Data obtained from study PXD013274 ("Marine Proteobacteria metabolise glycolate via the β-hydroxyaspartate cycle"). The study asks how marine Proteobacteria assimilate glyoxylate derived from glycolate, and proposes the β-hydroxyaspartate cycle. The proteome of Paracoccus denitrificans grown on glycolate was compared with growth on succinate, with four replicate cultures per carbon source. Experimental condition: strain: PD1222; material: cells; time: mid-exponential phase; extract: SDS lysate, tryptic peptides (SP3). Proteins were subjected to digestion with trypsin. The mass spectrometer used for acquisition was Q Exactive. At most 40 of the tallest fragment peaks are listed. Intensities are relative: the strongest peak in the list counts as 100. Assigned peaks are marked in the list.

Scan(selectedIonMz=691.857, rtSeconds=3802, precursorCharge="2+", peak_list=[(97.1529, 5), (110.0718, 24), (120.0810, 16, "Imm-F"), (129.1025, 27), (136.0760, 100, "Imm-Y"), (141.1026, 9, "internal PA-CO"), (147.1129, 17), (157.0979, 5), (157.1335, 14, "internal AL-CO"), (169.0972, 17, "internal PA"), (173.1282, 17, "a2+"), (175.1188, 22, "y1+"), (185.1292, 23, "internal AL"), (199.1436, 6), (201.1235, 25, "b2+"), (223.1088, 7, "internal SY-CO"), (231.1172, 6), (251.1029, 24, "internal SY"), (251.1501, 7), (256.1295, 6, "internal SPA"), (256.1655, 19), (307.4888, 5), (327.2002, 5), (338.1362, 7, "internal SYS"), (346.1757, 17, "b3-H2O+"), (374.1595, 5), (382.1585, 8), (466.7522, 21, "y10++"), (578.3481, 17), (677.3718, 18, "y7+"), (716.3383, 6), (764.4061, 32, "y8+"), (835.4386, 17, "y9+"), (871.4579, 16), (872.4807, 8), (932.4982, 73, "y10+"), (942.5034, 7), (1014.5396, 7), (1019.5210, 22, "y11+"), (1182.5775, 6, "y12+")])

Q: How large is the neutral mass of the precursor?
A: 1381.699 Da, found by subtracting 1.00728 from the m/z and multiplying the difference by 2.

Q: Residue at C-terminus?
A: That is arginine (R).

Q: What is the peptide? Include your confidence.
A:
1) LSYSPASGGGALFR | 99%

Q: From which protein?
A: histidine kinase (Pden_3093, A1B6N0), residues 421 to 434.

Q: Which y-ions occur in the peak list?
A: y1, y7, y8, y9, y10, y11 and y12.

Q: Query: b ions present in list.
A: b2.